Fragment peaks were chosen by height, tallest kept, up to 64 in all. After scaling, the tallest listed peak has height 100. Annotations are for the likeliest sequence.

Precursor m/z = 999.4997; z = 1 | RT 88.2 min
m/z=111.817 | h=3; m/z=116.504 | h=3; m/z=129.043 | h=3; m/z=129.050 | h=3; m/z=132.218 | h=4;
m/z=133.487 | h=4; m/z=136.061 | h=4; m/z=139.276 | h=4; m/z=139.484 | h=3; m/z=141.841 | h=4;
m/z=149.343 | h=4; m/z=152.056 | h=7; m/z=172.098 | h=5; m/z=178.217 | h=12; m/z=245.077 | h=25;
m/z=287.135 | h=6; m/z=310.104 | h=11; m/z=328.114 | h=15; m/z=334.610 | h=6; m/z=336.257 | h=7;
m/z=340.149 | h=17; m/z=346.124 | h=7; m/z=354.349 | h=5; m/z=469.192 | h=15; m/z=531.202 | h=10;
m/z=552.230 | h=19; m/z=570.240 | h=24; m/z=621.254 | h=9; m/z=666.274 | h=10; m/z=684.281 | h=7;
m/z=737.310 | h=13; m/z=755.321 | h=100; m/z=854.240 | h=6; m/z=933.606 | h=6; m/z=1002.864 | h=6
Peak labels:
340.149  b3 +(-17.03)-QLD
469.192  b4 +E
570.240  b5 +T
684.281  b6 +N
755.321  b7 +A
552.230  b5-H2O
666.274  b6-H2O
737.310  b7-H2O
245.077  internal-DE
287.135  internal-TNA
328.114  internal-DET-H2O
346.124  internal-DET
Call: (-17.03)-QLDETNALL
Probability correct: 99%
Alternative assignments: none found
Modifications: cyclisation to pyroglutamate on the N-terminus
Precursor mass error: +0.4 ppm
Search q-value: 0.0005
Taxon: Homo sapiens
Neutral mass: 998.492 Da

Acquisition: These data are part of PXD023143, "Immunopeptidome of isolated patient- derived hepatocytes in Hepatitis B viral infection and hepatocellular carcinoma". organism=Homo sapiens. Conditions of this sample: extract: HLA-I bound peptides (immunoprecipitation). The experiment did not involve protease digestion of the sample. Data were collected with HCD fragmentation on Orbitrap Fusion Lumos.